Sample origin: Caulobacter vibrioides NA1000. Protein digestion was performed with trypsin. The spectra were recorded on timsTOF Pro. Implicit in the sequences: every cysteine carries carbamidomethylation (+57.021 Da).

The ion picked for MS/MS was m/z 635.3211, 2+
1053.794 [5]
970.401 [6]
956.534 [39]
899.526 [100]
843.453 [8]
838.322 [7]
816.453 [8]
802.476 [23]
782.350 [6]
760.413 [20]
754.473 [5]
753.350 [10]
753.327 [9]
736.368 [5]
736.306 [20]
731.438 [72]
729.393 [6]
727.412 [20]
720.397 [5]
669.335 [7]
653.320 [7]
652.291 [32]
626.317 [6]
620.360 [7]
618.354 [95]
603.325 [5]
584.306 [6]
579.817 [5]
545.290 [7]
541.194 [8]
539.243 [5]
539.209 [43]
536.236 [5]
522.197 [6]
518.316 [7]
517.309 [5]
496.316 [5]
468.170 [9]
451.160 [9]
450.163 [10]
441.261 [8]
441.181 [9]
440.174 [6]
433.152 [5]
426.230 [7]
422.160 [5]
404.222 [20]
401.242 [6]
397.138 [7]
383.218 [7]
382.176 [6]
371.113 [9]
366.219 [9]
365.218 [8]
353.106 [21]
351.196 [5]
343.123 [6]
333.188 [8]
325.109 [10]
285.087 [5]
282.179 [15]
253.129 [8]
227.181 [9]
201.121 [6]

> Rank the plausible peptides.
[-17.0265]-QDGSPALTIASAR 99%

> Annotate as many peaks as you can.
282.179 -> internal PAL, 333.188 -> y3, 343.123 -> a4, 353.106 -> b4-H2O, 366.219 -> y7^2, 371.113 -> b4, 404.222 -> y4, 440.174 -> a5, 441.261 -> y9-H2O^2, 450.163 -> b5-H2O, 468.170 -> b5, 517.309 -> y5, 539.209 -> b6, 579.817 -> y12^2, 618.354 -> y6, 626.317 -> prec-H2O^2, 652.291 -> b7, 731.438 -> y7, 736.306 -> b8-NH3, 753.350 -> b8, 802.476 -> y8, 899.526 -> y9

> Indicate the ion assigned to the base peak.
Peak m/z 899.526 -> y9: the last 9 residues (PALTIASAR), charge 1+.

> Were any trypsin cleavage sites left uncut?
No missed cleavages.